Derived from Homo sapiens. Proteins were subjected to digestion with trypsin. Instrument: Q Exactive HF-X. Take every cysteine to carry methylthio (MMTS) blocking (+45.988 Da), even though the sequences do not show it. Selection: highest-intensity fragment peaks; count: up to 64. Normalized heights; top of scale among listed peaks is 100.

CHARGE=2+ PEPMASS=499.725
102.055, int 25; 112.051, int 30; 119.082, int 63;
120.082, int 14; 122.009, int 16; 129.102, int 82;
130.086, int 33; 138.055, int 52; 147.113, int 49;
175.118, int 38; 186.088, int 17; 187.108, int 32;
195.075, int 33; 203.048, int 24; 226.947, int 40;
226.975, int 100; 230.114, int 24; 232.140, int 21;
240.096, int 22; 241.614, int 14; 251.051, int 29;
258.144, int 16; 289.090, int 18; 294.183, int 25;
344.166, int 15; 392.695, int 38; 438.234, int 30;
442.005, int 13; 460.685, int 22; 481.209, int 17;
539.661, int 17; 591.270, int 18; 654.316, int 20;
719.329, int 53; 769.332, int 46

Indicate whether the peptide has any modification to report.
Negative.

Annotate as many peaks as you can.
y1 147.113 | y2 294.183 | y4 438.234 | y6 654.316 | y7 769.332 | b2 230.114 | y1-H2O 129.102 | y1-NH3 130.086 | imm(E) 102.055 | imm(F) 120.082

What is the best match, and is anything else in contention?
TQDSEGSFK (confidence 99%)

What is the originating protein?
Chromosome-associated kinesin KIF4A (KIF4A, O95239), residues 1133 to 1141; it is shared, with other genes numbering 1.